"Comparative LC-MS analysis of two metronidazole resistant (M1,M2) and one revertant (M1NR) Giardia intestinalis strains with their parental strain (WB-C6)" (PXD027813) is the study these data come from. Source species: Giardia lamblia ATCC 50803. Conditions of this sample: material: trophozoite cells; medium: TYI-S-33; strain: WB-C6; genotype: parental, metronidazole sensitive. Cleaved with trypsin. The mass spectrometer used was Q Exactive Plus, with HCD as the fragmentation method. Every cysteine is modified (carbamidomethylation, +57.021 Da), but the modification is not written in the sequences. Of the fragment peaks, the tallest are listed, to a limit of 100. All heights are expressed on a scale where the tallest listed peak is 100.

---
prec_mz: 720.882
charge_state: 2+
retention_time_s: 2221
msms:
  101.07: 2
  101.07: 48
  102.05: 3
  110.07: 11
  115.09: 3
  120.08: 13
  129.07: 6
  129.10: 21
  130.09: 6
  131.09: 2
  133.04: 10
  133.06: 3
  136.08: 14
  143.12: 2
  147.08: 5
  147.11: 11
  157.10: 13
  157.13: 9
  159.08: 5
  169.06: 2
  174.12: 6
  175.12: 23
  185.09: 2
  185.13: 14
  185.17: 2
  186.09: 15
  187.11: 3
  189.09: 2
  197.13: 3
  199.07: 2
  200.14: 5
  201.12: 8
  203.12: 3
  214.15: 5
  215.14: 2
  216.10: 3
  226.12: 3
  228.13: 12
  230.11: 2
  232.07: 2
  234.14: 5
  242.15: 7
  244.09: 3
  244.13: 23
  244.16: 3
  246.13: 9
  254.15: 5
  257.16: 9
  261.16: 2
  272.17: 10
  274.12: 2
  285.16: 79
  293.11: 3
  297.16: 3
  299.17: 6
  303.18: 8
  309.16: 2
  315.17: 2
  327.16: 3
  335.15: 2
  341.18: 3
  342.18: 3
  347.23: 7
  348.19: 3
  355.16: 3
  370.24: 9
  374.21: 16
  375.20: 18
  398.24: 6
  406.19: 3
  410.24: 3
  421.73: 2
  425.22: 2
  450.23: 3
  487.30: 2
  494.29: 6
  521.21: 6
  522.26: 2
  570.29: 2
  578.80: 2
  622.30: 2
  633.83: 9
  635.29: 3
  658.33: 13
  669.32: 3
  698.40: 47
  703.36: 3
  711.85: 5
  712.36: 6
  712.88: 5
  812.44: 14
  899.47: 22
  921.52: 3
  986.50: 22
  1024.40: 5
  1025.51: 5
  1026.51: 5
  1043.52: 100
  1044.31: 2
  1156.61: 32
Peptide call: VGQIGSSNPNLAQR
Confidence: near certain
Modifications: none | Chemical formula: C59H101N21O21 | Calculated monoisotopic mass: 1439.7481 Da | Backbone bonds with an ion: 11 of 13 | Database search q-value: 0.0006 | Source protein: RNA helicase (GL50803_0015048, A8BQW1) | Residues: 374-387 | Species: Giardia intestinalis | Precursor neutral mass: 1439.749 Da | Residues whose order the peaks leave open: V1-G2, P9-N10
Assignments: [(101.07, "immonium Q"), (129.10, "a2"), (157.10, "b2"), (157.13, "int. LA-CO"), (175.12, "y1"), (185.13, "int. LA"), (186.09, "int. GQ"), (200.14, "int. NL-CO"), (214.15, "int. QI-CO"), (228.13, "int. NL"), (242.15, "int. QI"), (257.16, "a3"), (285.16, "b3"), (299.17, "int. GQI"), (303.18, "y2"), (370.24, "a4"), (374.21, "y3"), (398.24, "b4"), (450.23, "y8++"), (487.30, "y4"), (522.26, "y10++"), (570.29, "y11-NH3++"), (578.80, "y11++"), (633.83, "y12-H2O++"), (698.40, "y6"), (712.36, "precursor-NH3++"), (812.44, "y7"), (899.47, "y8"), (986.50, "y9"), (1025.51, "y10-H2O"), (1026.51, "y10-H2O isotope"), (1043.52, "y10"), (1156.61, "y11")]